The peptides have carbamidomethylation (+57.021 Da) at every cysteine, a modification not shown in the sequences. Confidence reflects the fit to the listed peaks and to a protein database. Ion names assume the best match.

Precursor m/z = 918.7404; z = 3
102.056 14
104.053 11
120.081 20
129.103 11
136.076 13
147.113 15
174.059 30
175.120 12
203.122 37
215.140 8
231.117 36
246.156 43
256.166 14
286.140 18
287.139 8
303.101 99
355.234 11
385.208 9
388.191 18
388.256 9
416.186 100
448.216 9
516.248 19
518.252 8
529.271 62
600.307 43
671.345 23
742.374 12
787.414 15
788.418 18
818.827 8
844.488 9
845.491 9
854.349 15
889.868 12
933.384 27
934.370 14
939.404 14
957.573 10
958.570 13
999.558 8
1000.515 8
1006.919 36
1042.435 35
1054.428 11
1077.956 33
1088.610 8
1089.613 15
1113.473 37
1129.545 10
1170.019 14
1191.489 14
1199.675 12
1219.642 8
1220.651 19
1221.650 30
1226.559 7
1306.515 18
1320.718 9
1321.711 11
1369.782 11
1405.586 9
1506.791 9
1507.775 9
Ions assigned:
ion	m/z
y1	175.120
y2	246.156
y4	448.216
y9	939.404
y10	1054.428
y11	1191.489
y12	1306.515
y13	1405.586
y15 2+	818.827
y16 2+	854.349
y17 2+	889.868
y18 2+	933.384
y19 2+	1006.919
y20 2+	1042.435
y21 2+	1077.956
y22 2+	1113.473
y23 2+	1170.019
y24 2+	1226.559
b1	174.059
b2	303.101
b3	416.186
b4	529.271
b5	600.307
b6	671.345
b7	742.374
a3	388.191
int LAA	256.166
int AVD	286.140
imm. E	102.056
imm. M	104.053
imm. F	120.081
ID: (ac)-MELLAAAFSAACAVDHDSSTSESDAR, 99%
Mods: acetylation on the N-terminus | Elemental formula: C112H176N32O45S2 | Calculated mass: 2753.1909 Da | Error: +3.1 ppm | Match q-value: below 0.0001 | Protein match: Isoform 2 of Ephexin-1 (NGEF, Q8N5V2-2) | Species: Homo sapiens | Order taken from the database: C12-A13, S18-E22, S23-D24
Probable co-eluting peptide: MVVDAVMMLDDLLQLK [z=2] - y1 147.113, b2 231.117, y3 388.256, b5 516.248, y9 1088.610, y10 1219.642

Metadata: Source organism: Homo sapiens. Conditions of this sample: material: brain tissue; clinical group: idiopathic Parkinson's disease. The protease used was trypsin. Instrument: Q Exactive HF, HCD.